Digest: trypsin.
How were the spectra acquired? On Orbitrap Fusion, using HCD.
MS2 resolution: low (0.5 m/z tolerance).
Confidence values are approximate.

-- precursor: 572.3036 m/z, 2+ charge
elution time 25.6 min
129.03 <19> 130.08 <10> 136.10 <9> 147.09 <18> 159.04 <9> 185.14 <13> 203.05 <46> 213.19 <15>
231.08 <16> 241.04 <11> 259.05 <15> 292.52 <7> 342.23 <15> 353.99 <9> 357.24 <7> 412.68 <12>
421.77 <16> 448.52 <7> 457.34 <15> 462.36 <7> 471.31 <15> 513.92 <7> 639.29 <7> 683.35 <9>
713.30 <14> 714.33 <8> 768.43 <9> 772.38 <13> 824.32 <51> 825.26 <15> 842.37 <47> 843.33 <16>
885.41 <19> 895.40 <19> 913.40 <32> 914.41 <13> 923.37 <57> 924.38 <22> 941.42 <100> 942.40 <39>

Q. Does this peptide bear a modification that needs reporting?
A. The answer is no.

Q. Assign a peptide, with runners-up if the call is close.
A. EEIERGQVLA
How sure: 0.99

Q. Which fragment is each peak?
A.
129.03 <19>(?) 130.08 <10>(?) 136.10 <9>(?) 147.09 <18>(?) 159.04 <9>(?) 185.14 <13>(y2-H2O) 203.05 <46>(y2) 213.19 <15>(?)
231.08 <16>(a2) 241.04 <11>(b2-H2O) 259.05 <15>(b2) 292.52 <7>(?) 342.23 <15>(?) 353.99 <9>(?) 357.24 <7>(?) 412.68 <12>(?)
421.77 <16>(b7^2) 448.52 <7>(?) 457.34 <15>(?) 462.36 <7>(b8-H2O^2) 471.31 <15>(b8^2) 513.92 <7>(?) 639.29 <7>(b5-H2O) 683.35 <9>(?)
713.30 <14>(?) 714.33 <8>(b6) 768.43 <9>(?) 772.38 <13>(y7) 824.32 <51>(b7-H2O) 825.26 <15>(b7-H2O isotope) 842.37 <47>(b7) 843.33 <16>(b7 isotope)
885.41 <19>(y8) 895.40 <19>(?) 913.40 <32>(a8) 914.41 <13>(?) 923.37 <57>(b8-H2O) 924.38 <22>(?) 941.42 <100>(b8) 942.40 <39>(b8 isotope)

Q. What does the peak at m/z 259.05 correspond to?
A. Peak at m/z 259.05, assigned b2: the first 2 residues (EE), charge 1+.

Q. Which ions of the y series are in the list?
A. y2, y7 and y8.

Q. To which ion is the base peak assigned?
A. At m/z 941.42 the ion is b8, which denotes the first 8 residues (EEIERGQV), charge 1+.